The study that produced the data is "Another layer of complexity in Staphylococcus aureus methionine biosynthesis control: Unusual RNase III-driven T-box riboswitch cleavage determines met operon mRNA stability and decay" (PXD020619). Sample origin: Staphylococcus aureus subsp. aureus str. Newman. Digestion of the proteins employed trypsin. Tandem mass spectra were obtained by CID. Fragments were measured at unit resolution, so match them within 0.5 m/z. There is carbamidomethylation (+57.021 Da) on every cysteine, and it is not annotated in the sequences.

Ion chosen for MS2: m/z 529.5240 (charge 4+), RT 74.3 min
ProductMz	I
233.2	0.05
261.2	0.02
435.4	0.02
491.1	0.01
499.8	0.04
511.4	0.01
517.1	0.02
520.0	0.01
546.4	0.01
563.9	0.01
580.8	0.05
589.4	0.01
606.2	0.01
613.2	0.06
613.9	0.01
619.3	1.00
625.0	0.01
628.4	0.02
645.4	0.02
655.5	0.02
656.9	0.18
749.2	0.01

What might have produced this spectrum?
FIDNELKEASVSHVEIER
Probability: 99%

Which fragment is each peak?
233.2 (a2), 435.4 (y7++), 499.8 (y13+++), 580.8 (y15+++), 619.3 (b5), 656.9 (y17+++)